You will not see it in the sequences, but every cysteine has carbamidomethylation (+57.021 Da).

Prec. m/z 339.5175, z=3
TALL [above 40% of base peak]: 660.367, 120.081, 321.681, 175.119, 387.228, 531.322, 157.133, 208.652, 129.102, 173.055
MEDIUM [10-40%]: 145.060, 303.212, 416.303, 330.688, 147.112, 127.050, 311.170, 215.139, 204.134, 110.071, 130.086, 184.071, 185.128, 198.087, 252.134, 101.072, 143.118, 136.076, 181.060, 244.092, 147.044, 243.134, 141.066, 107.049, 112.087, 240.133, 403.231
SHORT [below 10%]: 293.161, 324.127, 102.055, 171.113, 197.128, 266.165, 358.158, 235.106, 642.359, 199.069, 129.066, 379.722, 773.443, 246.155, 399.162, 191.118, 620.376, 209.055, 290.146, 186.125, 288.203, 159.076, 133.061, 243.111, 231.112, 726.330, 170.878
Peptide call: DGAIEDLKR
How sure: 0.99
Close rivals: -
Modified residues: none; Precursor mass error: +0.8 ppm; Intensity explained: 55%; Bond coverage: 7 of 8; Taxon: Marchantia polymorpha; Measured neutral mass: 1015.531 Da; Residues whose order the peaks leave open: D1-G2
Fragment ions: {"175.119": "y1", "303.212": "y2", "208.652": "y3++", "531.322": "y4", "266.165": "y4++", "660.367": "y5", "330.688": "y5++", "773.443": "y6", "387.228": "y6++", "173.055": "b2", "244.092": "b3", "642.359": "y5-H2O", "321.681": "y5-H2O++", "145.060": "a2", "101.072": "internal GA-CO", "129.066": "internal GA", "157.133": "internal AI-CO", "185.128": "internal AI", "215.139": "internal IE-CO", "243.134": "internal IE", "358.158": "internal IED", "102.055": "imm(E)", "112.087": "imm(R-NH3)"}

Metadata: Sample from Marchantia polymorpha. Recorded for this sample: run type: fraction series; material: thallus with rhizoids; pooled conditions: Tak-1, Tak-2, Mpfer-1, Mpmri-1; extract: strong cation exchange fractionation; fraction: SCX fraction 5. Enzyme used for proteolysis: trypsin. For these measurements the instrument was Q Exactive Plus and fragmentation was done by HCD.